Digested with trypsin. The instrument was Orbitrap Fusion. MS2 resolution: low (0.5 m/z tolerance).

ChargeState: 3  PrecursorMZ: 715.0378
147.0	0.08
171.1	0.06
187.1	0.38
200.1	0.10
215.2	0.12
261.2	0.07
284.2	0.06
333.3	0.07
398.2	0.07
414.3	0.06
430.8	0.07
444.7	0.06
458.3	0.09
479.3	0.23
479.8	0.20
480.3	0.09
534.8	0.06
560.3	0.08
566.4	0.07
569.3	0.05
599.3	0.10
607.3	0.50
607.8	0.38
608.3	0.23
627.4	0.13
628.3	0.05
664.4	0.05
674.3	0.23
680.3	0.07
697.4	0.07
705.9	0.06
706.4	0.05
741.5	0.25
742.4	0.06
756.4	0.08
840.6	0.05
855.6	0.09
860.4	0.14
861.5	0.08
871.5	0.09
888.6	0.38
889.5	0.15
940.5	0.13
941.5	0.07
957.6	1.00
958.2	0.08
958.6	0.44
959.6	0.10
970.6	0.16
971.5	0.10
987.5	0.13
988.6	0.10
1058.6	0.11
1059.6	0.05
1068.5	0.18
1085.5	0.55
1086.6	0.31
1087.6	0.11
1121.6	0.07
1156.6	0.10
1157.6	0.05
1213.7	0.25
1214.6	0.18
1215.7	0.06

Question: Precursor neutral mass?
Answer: 2142.092 Da; that is (m/z − 1.00728) times 3.

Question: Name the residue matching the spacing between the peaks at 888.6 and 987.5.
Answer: Gap 98.9: valine (V), residue mass 99.1.

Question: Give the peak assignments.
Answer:
- 147.0: y1
- 261.2: y2
- 560.3: y5
- 674.3: y6
- 860.4: y7
- 430.8: y7²⁺
- 957.6: y8
- 479.3: y8²⁺
- 1085.5: y9
- 1156.6: y10
- 741.5: b7
- 888.6: b8
- 444.7: b8²⁺
- 987.5: b9
- 1058.6: b10
- 940.5: y8-NH3
- 1068.5: y9-NH3
- 871.5: b8-NH3
- 970.6: b9-NH3
- 742.4: b7+i
- 861.5: y7+i
- 889.5: b8+i
- 941.5: y8-NH3+i
- 971.5: b9-NH3+i
- 988.6: b9+i
- 1059.6: b10+i
- 1086.6: y9+i
- 1157.6: y10+i

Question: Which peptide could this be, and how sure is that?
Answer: GDVNKNIFVAQPWNGLENK
Est. probability: 99%

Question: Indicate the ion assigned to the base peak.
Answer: m/z 957.6: y8, the last 8 residues (PWNGLENK), charge 1+.

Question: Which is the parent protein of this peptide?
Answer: Copper-containing nitrite reductase (Nmar_1667, A9A1P8), residues 276 to 294.